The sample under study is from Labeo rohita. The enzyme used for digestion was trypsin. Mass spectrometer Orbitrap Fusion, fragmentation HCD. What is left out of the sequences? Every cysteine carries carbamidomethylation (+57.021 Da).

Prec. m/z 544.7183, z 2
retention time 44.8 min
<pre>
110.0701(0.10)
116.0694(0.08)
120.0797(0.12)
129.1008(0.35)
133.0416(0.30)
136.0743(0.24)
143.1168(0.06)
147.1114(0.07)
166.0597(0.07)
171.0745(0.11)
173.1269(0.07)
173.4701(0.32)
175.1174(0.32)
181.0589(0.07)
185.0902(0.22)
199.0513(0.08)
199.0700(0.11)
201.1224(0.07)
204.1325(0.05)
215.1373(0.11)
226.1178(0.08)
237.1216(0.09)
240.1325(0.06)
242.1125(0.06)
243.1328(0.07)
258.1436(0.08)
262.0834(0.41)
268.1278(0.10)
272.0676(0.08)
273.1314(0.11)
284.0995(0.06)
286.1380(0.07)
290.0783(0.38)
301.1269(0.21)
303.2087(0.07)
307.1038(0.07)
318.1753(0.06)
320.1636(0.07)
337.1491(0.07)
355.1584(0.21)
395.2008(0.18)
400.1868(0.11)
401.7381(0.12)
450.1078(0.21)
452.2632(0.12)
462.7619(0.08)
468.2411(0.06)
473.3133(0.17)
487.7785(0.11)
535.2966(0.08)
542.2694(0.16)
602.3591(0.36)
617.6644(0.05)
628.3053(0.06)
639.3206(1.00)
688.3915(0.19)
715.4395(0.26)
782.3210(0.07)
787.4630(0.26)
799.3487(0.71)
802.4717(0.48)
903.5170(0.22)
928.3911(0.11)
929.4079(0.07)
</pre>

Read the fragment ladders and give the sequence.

At charge 2+, a precursor m/z of 544.7183 gives a neutral mass of 1087.422 Da.

Stepping through the y ions from the C-terminus, beginning from water plus a proton (19.018):
y1 175.1174: +156.0996 = R
y3 395.2008: +220.0834 = a gap, perhaps G + Y
y4 542.2694: +147.0686 = F
y5 639.3206: +97.0512 = P
y6 799.3487: +160.0281 = C(+57.02)
y7 928.3911: +129.0424 = E
Gap between the last y ion and the whole peptide (MH+): 160.04 = C(+57.02)

b ions, from the N-terminus, starting at a proton (1.007):
b2 290.0783: +289.0710 = a gap, perhaps C(+57.02) + E
b3 450.1078: +160.0295 = C(+57.02)

Together the steps give CECPF(220.0834 Da)R, with each open stretch written as its mass.

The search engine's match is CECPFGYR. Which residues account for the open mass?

220.0834: GY, 220.085 by calculation
The whole peptide comes to 1087.422 Da, against 1087.422 measured.

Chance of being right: 0.99
Peak annotations:
ion	m/z
imm(F)	120.0797
a1	133.0416
imm(Y)	136.0743
y1	175.1174
a2	262.0834
b2-H2O	272.0676
b2	290.0783
y5++	320.1636
y3	395.2008
b3	450.1078
y4	542.2694
y5	639.3206
y6-NH3	782.3210
y6	799.3487
y7	928.3911